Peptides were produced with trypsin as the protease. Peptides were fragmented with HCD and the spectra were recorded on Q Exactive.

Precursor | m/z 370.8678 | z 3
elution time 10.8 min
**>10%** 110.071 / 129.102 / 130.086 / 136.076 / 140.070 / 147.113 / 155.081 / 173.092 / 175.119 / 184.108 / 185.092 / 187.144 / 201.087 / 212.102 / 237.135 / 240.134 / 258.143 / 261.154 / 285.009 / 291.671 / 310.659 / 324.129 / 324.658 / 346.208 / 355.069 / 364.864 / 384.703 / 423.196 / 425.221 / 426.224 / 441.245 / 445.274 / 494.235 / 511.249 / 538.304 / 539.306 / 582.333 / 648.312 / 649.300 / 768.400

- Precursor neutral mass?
  1109.582 Da. Working: subtract the proton mass 1.00728 from the m/z, then multiply by 3.

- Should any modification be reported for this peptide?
  No.

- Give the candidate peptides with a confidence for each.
  QTLGEHVAQK - confident, 99%

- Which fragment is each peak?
  y1 (147.113), y3 (346.208), y4 (445.274), y5 (582.333), y5++ (291.671), y7 (768.400), y7++ (384.703), y8++ (441.245), y1-H2O (129.102), y1-NH3 (130.086), y2-NH3 (258.143), b2-H2O (212.102), b5-H2O (511.249), b6-H2O (648.312), b6-H2O++ (324.658), parent-H2O+++ (364.864), int HV (237.135), int GEH (324.129), int GEHV (423.196), imm H (110.071)

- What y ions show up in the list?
  y1, y3, y4, y5, y7 and y8.

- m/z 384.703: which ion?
  Ion y7++ is the peak at m/z 384.703: the last 7 residues (GEHVAQK), charge 2+.

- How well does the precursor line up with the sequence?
  m/z calculated: 370.8683. Resulting error: -1.2 ppm.